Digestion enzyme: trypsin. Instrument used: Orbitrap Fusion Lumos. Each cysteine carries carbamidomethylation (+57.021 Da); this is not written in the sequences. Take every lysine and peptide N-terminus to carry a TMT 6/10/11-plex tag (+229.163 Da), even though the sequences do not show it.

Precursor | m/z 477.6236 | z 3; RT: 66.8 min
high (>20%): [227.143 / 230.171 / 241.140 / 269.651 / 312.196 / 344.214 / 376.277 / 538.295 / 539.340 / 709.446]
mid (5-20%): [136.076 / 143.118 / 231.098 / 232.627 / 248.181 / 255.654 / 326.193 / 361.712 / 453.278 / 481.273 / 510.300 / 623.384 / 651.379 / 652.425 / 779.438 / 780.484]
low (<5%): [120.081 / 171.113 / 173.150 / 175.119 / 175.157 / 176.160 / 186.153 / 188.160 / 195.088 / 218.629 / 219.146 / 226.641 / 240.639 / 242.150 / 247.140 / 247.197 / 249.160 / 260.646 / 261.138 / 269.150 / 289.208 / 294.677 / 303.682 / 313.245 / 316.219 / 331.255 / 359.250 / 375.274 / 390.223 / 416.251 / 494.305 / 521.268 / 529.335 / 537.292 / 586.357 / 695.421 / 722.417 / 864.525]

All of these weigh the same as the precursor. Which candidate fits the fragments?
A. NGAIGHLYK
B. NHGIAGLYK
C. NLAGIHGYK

The peptide is NHGIAGLYK (B). Matched b and y ions: 6 for A, 16 for B and 3 for C.

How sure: confident, 99%
Peak identities:
ion	m/z
y_1 +K	376.277
y_2 +Y	539.340
y_3 +L	652.425
y_4 +G	709.446
y_5 +A	780.484
b_1 +N	344.214
b_2 +H	481.273
b_2^2	241.140
b_3 +G	538.295
b_3^2	269.651
b_4 +I	651.379
b_4^2	326.193
b_5 +A	722.417
b_5^2	361.712
b_6 +G	779.438
b_6^2	390.223
y_1-NH3	359.250
b_2-NH3^2	232.627
b_3-NH3	521.268
b_3-H2O^2	260.646
b_3-NH3^2	261.138
a_1	316.219
a_2	453.278
a_3	510.300
a_4	623.384
int(GI-CO)	143.118
int(GI)	171.113
int(HG)	195.088
int(GIA)	242.150
Imm-Y	136.076
whole tag	230.171